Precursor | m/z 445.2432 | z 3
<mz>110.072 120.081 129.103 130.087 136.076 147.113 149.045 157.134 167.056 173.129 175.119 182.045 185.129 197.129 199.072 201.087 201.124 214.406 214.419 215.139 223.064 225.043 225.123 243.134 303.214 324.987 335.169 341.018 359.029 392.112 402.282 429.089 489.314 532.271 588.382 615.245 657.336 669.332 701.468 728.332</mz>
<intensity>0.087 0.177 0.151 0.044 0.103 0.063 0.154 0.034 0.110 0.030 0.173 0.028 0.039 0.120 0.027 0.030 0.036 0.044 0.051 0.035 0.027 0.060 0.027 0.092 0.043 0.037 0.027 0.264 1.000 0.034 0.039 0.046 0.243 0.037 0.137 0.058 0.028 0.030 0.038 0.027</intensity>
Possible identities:
1. QLDM[Oxidation]ELVSVKR | near certain
Molecular formula: C56H100N16O19S
Matched intensity: 21%
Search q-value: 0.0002
From protein: REST corepressor 1 (RCOR1, Q9UKL0)
Location: 340-350
Species: Homo sapiens
Observed mass: 1332.708 Da
Assigned peaks: 175.12 y1, 225.12 b2-NH3, 303.21 y2, 392.11 internal DM[Oxidation]E, 402.28 y3, 489.31 y4, 588.38 y5, 615.25 b5-H2O, 701.47 y6, 728.33 b6-H2O

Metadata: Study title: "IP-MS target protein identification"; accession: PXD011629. Experimental condition: material: SDS-PAGE gel band of immunoprecipitate; treatment: immunoprecipitation with monoclonal antibody; extract: antibody pull-down, in-gel digest. Digestion protease: trypsin. MS2 fragmentation method: HCD.